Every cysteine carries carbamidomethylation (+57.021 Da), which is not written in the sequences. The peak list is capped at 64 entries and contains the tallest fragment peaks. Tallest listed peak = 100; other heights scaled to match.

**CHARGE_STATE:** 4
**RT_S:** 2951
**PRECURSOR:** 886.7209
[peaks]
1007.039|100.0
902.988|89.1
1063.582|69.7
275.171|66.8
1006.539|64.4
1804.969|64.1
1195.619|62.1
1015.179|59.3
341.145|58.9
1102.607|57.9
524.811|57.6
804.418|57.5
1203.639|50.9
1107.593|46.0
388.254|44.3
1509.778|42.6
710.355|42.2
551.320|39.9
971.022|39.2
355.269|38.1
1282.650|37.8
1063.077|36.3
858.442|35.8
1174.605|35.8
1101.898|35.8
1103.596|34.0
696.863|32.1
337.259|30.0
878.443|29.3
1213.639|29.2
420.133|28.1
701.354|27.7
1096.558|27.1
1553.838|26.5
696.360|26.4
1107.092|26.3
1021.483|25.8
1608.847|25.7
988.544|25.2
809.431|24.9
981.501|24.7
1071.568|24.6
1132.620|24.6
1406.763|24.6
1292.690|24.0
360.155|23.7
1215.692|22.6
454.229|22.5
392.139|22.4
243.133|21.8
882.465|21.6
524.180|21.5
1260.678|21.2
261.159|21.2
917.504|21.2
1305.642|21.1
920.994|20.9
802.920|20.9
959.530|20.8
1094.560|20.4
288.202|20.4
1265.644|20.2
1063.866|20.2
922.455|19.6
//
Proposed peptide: KLLFTCDFLGSHLATSSLFIEDERLVYLGAK
Confidence: high
Chemical formula: C163H255N39O47S | Calculated mass: 3542.8483 Da | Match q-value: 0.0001 | Protein match: Nitric oxide reductase (Type A flavoprotein FprA) (FMNprotein fprA) (Flavoprotein A) (COPRO5265_0164, B5Y6Y8) | Species: Coprothermobacter proteolyticus | Observed mass: 3542.854 Da
Interpreted peaks:
mz,ion
275.171,y3+
388.254,y4+
551.320,y5+
524.811,y9++
1292.690,y11+
971.022,y17++
1006.539,y18++
1063.077,y19++
1203.639,y22++
1063.866,y28+++
355.269,b3+
878.443,b7+
1195.619,b10+
1282.650,b11+
710.355,b12++
337.259,b3-H2O+
701.354,b12-H2O++
882.465,parent-NH3++++
524.180,internal-FTCD
1007.039,y18++ isotope
1063.582,y19++ isotope

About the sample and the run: Conditions of this sample: organism: SEM1b microbial consortium (Ruminiclostridium thermocellum, Coprothermobacter proteolyticus, Methanothermobacter thermautotrophicus and others); material: cells from culture; medium: spruce cellulose medium; time: 13 h. Digest: trypsin. Spectra were recorded on Q Exactive using HCD fragmentation.